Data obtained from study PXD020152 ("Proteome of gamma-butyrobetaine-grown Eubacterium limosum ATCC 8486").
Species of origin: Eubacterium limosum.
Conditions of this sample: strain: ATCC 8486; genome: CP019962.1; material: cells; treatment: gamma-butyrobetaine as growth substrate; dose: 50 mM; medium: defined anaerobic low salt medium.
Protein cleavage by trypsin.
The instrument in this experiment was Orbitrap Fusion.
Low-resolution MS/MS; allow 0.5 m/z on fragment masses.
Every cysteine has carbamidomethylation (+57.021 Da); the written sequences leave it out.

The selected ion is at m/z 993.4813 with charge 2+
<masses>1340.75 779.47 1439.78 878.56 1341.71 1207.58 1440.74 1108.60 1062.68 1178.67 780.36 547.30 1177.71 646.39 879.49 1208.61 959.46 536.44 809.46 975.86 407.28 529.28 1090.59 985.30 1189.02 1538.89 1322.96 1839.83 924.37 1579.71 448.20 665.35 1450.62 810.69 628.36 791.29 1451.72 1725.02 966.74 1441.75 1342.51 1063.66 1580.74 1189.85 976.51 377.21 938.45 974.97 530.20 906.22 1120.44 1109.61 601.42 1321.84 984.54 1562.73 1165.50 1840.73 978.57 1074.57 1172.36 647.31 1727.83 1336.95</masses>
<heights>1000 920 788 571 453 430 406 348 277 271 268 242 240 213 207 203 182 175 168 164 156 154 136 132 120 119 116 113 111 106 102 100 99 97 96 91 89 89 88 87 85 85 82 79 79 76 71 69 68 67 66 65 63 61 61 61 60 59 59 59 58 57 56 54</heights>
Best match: TCDAVVYDALVNEEFLK - very strong, 99%
Elemental formula: C88H136N20O30S
Calculated monoisotopic mass: 1984.9452 Da
Mass error: +1.4 ppm
Share of listed intensity explained: 81%
Bond coverage: 13 of 16
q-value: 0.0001
Peaks accounted for: 1340.75 (y11), 779.47 (y6), 1439.78 (y12), 878.56 (y7), 1341.71 (y11 isotope), 1207.58 (b11), 1440.74 (y12 isotope), 1108.60 (b10), 1062.68 (y9), 780.36 (y6 isotope), 547.30 (b5), 1177.71 (y10), 646.39 (b6), 879.49 (y7 isotope), 1208.61 (b11 isotope), 536.44 (y4), 809.46 (b7), 407.28 (y3), 529.28 (b5-H2O), 1090.59 (b10-H2O), 1538.89 (y13), 1839.83 (b16), 924.37 (b8), 1579.71 (b14), 448.20 (b4), 665.35 (y5), 1450.62 (b13), 628.36 (b6-H2O), 791.29 (b7-H2O), 1451.72 (b13 isotope), 1725.02 (y15), 1063.66 (y9 isotope), 1580.74 (b14 isotope), 377.21 (b3), 530.20 (b5-H2O isotope), 1109.61 (b10 isotope), 1321.84 (b12), 984.54 (precursor-H2O²⁺), 1562.73 (b14-NH3), 1840.73 (b16 isotope), 978.57 (b9-NH3), 647.31 (b6 isotope)